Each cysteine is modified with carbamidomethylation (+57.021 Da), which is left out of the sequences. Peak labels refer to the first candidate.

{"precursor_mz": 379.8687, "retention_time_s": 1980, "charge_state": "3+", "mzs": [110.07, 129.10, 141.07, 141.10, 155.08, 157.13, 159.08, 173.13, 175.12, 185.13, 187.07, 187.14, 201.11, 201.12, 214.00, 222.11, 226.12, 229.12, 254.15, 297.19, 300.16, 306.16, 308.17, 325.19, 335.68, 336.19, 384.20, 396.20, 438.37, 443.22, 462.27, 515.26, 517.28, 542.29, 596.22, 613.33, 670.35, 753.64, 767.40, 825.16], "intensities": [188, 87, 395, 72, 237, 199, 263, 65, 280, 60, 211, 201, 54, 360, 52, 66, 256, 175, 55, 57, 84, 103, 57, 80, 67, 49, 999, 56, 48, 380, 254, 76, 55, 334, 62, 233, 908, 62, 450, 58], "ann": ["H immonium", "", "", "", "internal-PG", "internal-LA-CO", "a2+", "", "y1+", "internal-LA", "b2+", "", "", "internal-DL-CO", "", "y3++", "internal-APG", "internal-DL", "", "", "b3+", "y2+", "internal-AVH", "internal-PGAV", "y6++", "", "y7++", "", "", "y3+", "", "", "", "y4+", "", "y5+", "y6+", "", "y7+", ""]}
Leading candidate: ADLAPGAVHMR
Confidence: near certain, 99%
PTMs: none | Calculated mass: 1136.5761 Da | Error: +7.2 ppm | Bond coverage: 9 of 10 | Order not shown by the fragments: A1-D2

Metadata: The sample is from Homo sapiens. Peptides were fragmented with HCD.